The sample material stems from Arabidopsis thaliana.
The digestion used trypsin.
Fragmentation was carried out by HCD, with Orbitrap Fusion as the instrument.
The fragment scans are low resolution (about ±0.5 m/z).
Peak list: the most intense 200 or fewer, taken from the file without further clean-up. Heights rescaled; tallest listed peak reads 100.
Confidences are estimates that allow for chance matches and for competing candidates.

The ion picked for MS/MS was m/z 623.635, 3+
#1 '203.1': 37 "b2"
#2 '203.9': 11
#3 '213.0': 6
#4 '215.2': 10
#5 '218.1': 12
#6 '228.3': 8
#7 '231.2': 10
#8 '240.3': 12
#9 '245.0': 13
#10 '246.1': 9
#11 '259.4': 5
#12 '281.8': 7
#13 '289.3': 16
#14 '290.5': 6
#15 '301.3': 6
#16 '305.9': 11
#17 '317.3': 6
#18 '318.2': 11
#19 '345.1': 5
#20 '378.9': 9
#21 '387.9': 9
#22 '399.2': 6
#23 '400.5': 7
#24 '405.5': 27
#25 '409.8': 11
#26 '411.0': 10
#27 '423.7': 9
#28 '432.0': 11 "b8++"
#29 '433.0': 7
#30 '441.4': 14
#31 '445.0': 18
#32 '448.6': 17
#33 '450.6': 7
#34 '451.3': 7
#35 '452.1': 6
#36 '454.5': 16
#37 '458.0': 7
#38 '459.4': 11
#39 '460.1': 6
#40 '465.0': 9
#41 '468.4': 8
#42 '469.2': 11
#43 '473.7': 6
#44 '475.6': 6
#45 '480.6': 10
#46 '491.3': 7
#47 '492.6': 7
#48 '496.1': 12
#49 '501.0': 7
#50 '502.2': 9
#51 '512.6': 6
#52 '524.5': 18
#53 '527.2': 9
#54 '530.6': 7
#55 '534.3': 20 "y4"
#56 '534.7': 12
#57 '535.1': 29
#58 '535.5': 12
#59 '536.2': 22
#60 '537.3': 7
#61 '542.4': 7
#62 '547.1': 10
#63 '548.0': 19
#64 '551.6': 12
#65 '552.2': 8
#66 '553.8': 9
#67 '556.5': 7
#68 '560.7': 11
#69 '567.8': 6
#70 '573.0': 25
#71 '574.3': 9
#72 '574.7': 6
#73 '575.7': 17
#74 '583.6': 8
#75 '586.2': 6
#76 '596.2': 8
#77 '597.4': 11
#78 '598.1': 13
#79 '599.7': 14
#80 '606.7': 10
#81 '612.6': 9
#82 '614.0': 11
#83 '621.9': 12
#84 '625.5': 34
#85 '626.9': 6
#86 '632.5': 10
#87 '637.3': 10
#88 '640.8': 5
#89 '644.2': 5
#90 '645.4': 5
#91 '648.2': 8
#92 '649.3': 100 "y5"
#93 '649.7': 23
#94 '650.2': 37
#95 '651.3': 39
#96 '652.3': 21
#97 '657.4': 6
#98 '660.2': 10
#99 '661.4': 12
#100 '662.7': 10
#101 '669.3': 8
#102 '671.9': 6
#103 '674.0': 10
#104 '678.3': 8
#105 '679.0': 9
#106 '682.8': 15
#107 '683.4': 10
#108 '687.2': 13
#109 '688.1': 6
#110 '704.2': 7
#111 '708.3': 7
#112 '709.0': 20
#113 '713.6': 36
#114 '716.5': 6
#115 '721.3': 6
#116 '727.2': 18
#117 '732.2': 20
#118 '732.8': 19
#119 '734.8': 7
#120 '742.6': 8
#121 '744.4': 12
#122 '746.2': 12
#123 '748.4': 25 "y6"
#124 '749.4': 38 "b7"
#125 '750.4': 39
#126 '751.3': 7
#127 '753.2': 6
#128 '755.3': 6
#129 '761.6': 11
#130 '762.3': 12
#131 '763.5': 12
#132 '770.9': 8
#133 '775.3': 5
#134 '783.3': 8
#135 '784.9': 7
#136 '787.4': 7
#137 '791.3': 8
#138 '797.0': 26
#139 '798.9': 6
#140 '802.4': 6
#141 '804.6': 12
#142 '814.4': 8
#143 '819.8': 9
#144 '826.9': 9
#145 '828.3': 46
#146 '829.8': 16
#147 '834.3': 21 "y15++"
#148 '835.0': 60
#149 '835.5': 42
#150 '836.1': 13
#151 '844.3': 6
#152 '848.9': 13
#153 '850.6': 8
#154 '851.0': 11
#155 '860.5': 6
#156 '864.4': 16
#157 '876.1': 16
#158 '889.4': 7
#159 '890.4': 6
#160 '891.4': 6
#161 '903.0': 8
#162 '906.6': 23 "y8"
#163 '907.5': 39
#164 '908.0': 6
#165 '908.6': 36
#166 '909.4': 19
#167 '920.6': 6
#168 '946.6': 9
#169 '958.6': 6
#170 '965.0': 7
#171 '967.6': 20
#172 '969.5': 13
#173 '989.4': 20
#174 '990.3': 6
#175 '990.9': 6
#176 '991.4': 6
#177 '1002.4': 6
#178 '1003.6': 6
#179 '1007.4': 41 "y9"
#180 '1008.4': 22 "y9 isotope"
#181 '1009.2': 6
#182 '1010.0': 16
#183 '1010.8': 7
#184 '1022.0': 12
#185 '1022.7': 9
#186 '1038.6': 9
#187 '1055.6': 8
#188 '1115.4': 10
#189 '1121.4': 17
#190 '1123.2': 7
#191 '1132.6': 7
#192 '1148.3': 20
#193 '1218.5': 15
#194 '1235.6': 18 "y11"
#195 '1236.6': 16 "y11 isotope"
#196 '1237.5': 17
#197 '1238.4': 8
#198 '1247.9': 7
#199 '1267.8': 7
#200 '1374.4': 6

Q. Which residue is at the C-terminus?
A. Arginine, written R.

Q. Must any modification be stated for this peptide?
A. The answer is no.

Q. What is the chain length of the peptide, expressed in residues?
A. Residues: 17.

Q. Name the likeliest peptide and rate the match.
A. TTSDTKDITGTVDEVMR (confidence 99%)

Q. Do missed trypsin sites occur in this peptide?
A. 1, C-terminal to K6.

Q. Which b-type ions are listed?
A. b2, b7 and b8.

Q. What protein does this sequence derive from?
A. 4-hydroxy-3-methylbut-2-en-1-yl diphosphate synthase (ferredoxin), chloroplastic (ISPG, F4K0E8), residues 109 to 125 (other genes whose proteins hold it: 2).

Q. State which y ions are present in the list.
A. y4, y5, y6, y8, y9, y11 and y15.